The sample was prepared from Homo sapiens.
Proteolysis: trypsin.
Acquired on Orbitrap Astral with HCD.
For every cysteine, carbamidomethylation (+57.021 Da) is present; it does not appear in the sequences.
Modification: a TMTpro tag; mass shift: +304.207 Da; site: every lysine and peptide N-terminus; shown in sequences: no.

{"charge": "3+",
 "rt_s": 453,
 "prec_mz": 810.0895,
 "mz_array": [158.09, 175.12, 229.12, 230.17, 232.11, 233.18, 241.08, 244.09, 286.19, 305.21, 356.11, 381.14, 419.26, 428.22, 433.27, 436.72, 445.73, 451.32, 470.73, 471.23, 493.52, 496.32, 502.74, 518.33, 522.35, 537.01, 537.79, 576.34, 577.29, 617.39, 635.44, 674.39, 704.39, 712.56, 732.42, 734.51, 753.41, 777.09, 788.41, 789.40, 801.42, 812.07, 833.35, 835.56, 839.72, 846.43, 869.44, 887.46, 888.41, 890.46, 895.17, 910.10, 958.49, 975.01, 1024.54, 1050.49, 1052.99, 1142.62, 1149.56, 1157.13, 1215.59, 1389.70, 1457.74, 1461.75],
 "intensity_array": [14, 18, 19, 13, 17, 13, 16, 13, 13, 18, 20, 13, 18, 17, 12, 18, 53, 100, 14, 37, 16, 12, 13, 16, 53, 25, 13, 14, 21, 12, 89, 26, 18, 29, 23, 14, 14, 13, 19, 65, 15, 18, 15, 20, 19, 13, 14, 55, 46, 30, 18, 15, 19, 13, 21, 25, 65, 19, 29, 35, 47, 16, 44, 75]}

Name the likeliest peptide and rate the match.
NSPADTCVEEDATVLAK
Certainty: 0.99

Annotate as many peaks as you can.
b1+ (419.26), y1+ (451.32), y2+ (522.35), y3+ (635.44), b4+ (674.39), y4+ (734.51), b5+ (789.40), y5+ (835.56), y13-NH3++ (869.44), b6+ (890.46), b7+ (1050.49), b8+ (1149.56)

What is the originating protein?
Serine-rich coiled-coil domain-containing protein 2 (CCSER2, Q9H7U1), residues 341 to 357.

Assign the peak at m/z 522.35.
The peak at m/z 522.35 belongs to y2+, i.e. the last 2 residues (AK), charge 1+.

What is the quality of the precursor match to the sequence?
Referenced to the computed m/z of 810.0889, the error is +0.7 ppm.

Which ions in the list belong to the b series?
b1, b4, b5, b6, b7 and b8.